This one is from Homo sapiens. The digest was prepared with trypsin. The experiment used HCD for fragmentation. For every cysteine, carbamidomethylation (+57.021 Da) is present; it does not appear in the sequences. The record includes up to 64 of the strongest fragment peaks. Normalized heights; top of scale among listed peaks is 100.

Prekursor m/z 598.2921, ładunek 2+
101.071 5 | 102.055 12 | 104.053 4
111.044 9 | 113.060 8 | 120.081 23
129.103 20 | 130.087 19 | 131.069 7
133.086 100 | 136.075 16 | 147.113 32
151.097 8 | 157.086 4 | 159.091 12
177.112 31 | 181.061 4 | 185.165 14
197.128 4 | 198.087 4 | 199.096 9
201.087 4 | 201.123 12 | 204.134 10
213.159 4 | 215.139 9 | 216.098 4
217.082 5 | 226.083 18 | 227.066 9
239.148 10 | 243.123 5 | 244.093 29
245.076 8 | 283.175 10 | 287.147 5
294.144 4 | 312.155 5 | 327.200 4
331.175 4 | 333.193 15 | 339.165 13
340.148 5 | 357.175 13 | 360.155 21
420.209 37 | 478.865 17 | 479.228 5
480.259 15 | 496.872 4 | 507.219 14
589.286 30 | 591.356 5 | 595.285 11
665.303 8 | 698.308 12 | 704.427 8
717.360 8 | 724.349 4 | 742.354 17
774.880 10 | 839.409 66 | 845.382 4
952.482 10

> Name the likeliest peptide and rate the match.
QDIPFDFWK (near certain)

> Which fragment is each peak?
* 101.071 = a1
* 120.081 = imm(F)
* 129.103 = y1-18
* 130.087 = y1-17
* 147.113 = y1
* 159.091 = imm(W)
* 216.098 = a2
* 226.083 = b2-18
* 227.066 = b2-17
* 244.093 = b2
* 333.193 = y2
* 339.165 = b3-18
* 340.148 = b3-17
* 357.175 = b3
* 360.155 = int PFD
* 420.209 = y6^2+
* 480.259 = y3
* 589.286 = precursor-18^2+
* 595.285 = y4
* 698.308 = b6-18
* 724.349 = y5-18
* 742.354 = y5
* 839.409 = y6
* 845.382 = b7-18
* 952.482 = y7

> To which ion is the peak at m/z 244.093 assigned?
You are looking at b2 at m/z 244.093, which corresponds to the first 2 residues (QD), charge 1+.